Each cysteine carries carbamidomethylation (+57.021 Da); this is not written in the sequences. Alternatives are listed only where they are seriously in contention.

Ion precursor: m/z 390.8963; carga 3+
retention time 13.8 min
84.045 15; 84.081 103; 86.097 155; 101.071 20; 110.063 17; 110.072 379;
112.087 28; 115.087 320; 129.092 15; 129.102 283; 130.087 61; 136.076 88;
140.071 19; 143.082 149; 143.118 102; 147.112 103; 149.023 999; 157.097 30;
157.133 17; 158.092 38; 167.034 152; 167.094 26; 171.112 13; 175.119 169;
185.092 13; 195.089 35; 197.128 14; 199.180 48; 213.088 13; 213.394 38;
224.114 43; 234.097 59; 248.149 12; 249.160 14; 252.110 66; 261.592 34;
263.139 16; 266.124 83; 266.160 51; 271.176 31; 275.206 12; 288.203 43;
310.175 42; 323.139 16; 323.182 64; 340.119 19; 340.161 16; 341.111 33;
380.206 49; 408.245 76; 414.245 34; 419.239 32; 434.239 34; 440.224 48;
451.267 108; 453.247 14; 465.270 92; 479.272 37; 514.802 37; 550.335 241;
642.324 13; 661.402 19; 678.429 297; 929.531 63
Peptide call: AAVGGHKVYLR, probability 99%
Mods: none
Chemical formula: C53H87N17O13
Source protein: Vitamin B12-dependent ribonucleotide reductase (SAMN04488557_1937, A0A1I7NFM8)
Location: 991-1001
Neutral mass: 1169.667 Da
Fragment matches: y(1) = 175.119, y(2) = 288.203, y(3) = 451.267, y(4) = 550.335, y(5) = 678.429, y(6)^2+ = 408.245, y(8) = 929.531, y(8)^2+ = 465.270, y(9)^2+ = 514.802, b(2) = 143.082, y(1)-NH3 = 158.092, y(2)-NH3 = 271.176, y(3)-NH3 = 434.239, y(5)-NH3 = 661.402, a(2) = 115.087, internal VG-CO = 129.102, internal AV-CO = 143.118, internal VG = 157.097, internal GH-CO = 167.094, internal AV = 171.112, internal GH = 195.089, internal GGH = 252.110, internal VY = 263.139, internal HK = 266.160, internal GHK = 323.182, internal GGHK = 380.206, immonium K-NH3 = 84.081, immonium L/I = 86.097, immonium H = 110.072, immonium R-NH3 = 112.087, immonium Y = 136.076

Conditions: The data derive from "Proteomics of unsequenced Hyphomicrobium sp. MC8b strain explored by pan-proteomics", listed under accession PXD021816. The sample derives from Hyphomicrobium sp. MC8b. Experimental condition: strain: MC8b; material: cells; medium: mineral minimal medium; time: exponential phase; genome: PRJEB40967. The peptides come from proteins digested with trypsin. The measurements were made on Q Exactive HF.